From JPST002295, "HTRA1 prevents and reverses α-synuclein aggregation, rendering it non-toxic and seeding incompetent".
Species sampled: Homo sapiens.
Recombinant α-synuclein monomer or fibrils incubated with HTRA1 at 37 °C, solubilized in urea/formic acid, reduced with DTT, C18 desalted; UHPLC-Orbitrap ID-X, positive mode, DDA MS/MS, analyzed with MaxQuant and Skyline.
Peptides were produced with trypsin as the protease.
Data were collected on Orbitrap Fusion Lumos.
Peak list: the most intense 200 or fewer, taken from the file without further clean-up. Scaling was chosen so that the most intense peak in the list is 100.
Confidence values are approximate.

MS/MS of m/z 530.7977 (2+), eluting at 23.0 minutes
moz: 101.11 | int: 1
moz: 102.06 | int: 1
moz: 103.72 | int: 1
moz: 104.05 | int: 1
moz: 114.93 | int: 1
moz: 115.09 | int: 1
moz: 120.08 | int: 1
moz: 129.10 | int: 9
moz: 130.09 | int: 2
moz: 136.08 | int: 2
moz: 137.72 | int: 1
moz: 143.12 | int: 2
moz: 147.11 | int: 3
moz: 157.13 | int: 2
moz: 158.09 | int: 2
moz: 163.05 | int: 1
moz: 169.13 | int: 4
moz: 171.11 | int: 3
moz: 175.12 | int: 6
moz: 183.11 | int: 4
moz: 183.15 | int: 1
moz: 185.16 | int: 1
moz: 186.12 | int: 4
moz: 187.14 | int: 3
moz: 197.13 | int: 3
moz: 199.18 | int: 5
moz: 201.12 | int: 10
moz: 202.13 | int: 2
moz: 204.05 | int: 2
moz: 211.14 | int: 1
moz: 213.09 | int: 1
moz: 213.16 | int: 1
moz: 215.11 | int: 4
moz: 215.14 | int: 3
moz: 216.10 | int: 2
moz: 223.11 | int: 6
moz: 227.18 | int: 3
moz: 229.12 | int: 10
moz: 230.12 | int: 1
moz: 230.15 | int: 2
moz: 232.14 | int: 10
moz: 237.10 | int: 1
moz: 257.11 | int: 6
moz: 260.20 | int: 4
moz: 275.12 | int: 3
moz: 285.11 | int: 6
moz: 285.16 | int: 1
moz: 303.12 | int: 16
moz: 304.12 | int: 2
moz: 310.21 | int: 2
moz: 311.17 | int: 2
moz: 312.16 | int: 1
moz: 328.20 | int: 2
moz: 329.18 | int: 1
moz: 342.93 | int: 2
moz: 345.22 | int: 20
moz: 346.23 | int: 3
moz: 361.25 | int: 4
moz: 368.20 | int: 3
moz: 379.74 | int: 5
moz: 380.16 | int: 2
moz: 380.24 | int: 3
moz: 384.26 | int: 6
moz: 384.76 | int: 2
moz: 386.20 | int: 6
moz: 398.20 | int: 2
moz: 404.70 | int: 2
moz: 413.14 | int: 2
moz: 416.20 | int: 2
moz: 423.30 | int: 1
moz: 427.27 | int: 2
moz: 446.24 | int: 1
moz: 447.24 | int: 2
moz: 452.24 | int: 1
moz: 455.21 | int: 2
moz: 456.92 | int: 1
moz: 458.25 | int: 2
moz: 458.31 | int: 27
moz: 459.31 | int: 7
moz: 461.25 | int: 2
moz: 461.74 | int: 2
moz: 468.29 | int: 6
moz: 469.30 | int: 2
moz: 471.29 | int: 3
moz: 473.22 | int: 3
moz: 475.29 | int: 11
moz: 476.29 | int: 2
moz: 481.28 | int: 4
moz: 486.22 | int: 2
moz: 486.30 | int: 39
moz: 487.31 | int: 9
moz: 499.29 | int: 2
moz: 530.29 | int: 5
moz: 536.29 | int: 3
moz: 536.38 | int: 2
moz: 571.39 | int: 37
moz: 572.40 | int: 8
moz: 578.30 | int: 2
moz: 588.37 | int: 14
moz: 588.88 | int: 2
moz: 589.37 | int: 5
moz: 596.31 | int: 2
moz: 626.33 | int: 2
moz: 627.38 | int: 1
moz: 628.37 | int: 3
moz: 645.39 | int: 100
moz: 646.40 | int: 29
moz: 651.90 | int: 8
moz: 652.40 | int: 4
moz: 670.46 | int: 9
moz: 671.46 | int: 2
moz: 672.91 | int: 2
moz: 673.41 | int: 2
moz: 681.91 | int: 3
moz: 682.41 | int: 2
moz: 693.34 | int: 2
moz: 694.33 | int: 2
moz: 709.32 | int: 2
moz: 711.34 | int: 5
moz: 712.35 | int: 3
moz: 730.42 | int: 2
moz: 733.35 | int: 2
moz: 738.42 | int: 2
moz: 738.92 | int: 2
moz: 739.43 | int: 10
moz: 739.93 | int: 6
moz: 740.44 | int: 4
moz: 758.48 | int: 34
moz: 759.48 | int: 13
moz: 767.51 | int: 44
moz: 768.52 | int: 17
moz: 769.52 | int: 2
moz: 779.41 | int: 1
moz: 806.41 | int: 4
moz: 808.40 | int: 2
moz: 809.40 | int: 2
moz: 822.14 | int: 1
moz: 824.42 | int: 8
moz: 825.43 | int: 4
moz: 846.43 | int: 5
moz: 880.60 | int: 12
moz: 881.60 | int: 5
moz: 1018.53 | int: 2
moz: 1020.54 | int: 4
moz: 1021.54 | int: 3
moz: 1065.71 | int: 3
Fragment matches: nothing assigned
Peptide matches: no confident match
Precursor neutral mass: 1059.581 Da